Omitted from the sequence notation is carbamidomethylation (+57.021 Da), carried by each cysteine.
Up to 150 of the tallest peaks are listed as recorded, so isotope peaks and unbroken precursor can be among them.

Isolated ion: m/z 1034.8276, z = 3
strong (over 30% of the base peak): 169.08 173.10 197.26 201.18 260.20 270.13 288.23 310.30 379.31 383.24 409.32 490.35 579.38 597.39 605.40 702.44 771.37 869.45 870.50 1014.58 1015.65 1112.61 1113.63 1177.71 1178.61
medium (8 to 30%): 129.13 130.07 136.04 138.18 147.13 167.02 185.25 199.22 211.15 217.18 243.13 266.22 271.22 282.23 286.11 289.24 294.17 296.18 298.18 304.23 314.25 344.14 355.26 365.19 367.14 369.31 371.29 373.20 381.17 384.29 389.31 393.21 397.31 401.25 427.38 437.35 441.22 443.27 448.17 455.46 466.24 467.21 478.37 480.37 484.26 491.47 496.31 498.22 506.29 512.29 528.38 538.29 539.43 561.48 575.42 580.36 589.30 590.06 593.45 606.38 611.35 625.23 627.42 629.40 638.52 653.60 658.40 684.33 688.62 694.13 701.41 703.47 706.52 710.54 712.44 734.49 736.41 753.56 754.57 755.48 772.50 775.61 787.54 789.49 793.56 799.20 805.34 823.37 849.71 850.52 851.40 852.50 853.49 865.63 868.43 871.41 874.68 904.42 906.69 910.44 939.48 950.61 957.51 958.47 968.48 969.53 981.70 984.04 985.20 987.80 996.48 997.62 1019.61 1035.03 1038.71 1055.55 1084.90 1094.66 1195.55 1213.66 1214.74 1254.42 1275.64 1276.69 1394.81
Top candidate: SISLPVPVLVEDTSSSSEYGSVS[+79.9663]PDTELK
P(correct): 99%
Also possible: -
Monoisotopic mass: 3101.4581 Da | Error: +0.9 ppm | Share of listed intensity explained: 46% | Organism: Homo sapiens | Observed mass: 3101.461 Da | Order not shown by the fragments: S1-I2, P5-V6, P7-V8, V10-E18, E27-L28
Peak identities: 147.13: y1; 389.31: y3; 490.35: y4; 605.40: y5; 702.44: y6; 869.45: y7; 968.48: y8; 1055.55: y9; 1112.61: y10; 1275.64: y11; 201.18: b2; 288.23: b3; 401.25: b4; 597.39: b6; 793.56: b8; 906.69: b9; 129.13: y1-H2O; 371.29: y3-H2O; 771.37: y7-H3PO4; 851.40: y7-H2O; 957.51: y9-H3PO4; 1014.58: y10-H3PO4; 1177.71: y11-H3PO4; 383.24: b4-H2O; 480.37: b5-H2O; 579.38: b6-H2O; 173.10: a2; 260.20: y2 or a3; 136.04: imm(Y); 384.29: b4-H2O iso1; 491.47: y4 iso1; 580.36: b6-H2O iso1; 606.38: y5 iso1; 703.47: y6 iso1; 772.50: y7-H3PO4 iso1; 958.47: y9-H3PO4 iso1; 1015.65: y10-H3PO4 iso1; 1113.63: y10 iso1; 1178.61: y11-H3PO4 iso1

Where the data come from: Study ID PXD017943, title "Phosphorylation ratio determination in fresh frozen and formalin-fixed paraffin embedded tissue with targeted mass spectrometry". Sample from Homo sapiens. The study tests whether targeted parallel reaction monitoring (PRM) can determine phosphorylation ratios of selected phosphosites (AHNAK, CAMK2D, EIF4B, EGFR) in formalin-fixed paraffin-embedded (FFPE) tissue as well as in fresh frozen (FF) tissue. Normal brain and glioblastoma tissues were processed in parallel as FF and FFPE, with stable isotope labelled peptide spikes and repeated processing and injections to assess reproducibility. Experimental condition: material: fresh frozen brain tissue; clinical group: glioblastoma multiforme. Data acquired on Orbitrap Fusion Lumos. MS2 resolution: low (0.5 m/z tolerance).